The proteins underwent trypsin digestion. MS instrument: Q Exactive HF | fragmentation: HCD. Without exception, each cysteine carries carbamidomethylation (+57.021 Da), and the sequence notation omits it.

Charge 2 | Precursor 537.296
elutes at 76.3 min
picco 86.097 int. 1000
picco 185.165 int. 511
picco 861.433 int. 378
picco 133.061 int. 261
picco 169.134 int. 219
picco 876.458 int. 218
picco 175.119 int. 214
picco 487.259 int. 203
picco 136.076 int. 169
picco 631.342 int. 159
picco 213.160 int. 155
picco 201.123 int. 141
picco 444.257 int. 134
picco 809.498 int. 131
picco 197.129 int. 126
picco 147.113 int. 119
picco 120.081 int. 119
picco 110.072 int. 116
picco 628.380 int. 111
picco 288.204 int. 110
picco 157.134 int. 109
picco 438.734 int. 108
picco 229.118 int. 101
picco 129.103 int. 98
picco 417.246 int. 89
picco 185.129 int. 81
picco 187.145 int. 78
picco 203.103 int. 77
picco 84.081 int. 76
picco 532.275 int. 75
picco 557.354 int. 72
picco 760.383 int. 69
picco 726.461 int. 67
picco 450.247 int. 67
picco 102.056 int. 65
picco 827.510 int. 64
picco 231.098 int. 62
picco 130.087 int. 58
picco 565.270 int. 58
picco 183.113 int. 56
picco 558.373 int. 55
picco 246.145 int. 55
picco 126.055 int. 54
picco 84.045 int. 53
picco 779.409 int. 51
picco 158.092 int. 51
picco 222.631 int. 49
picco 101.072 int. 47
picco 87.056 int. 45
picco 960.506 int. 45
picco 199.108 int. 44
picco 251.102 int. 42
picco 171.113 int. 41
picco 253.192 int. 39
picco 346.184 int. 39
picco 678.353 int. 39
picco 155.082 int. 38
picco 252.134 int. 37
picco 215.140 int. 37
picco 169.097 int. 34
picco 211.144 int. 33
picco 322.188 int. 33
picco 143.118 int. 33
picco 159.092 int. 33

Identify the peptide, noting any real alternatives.
#1 LVTEVDELR - high, 99%

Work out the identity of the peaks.
86.097 [Imm-L/I], 185.165 [a2], 861.433 [y7], 175.119 [y1], 631.342 [y5], 213.160 [b2], 288.204 [y2], 417.246 [y3], 532.275 [y4], 760.383 [y6], 102.056 [Imm-E], 84.045 [Imm-E-H2O], 158.092 [y1-NH3], 960.506 [y8]

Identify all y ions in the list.
y1, y2, y3, y4, y5, y6, y7 and y8.

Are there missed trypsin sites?
It has none.

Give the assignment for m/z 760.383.
m/z 760.383 is y6: the last 6 residues (EVDELR), charge 1+.